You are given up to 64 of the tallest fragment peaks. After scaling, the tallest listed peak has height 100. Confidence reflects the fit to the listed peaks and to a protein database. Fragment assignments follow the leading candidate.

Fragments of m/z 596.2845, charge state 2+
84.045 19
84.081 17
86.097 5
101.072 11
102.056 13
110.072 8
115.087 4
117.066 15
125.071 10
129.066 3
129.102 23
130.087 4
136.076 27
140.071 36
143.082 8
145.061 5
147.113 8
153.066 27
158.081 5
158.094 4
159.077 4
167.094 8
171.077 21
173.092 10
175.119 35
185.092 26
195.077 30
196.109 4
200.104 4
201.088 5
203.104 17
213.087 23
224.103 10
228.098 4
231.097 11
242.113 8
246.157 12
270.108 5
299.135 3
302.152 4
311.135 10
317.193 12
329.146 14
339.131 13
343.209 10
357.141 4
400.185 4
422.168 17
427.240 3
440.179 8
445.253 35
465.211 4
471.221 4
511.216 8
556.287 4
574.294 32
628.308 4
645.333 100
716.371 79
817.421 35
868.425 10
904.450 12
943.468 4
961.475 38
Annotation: 84.045 immonium E-H2O, 101.072 immonium Q, 102.056 a1+, 115.087 AA-CO internal, 117.066 GS-CO internal, 143.082 AA internal, 145.061 GS internal, 158.094 y1-NH3+, 159.077 TG internal, 173.092 TA internal, 175.119 y1+, 200.104 QA internal, 201.088 AE internal, 203.104 a2+, 213.087 b2-H2O+, 231.097 b2+, 246.157 y2+, 270.108 b3-H2O+, 311.135 AEQ-H2O internal, 317.193 y3+, 329.146 AEQ internal, 357.141 b4-H2O+, 400.185 AAEQ internal, 427.240 y4-H2O+, 445.253 y4+, 556.287 y5-H2O+, 574.294 y5+, 628.308 y6-NH3+, 645.333 y6+, 716.371 y7+, 817.421 y8+, 904.450 y9+, 943.468 y10-H2O+, 961.475 y10+
Ranking:
- ETGSTAAEQAAR - secure
PTMs: none; Molecular formula: C46H78N16O21; Theoretical neutral mass: 1190.5527 Da; Error: +1.4 ppm; Matched intensity: 62%; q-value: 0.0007

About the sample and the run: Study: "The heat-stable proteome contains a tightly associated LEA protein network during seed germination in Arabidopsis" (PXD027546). In terms of species, the sample is from Arabidopsis thaliana. Recorded for this sample: strain: Col-0; genotype: wild type; extract: heat-stable protein fraction. Digestion enzyme: trypsin. Acquisition details: instrument Q Exactive HF, fragmentation HCD.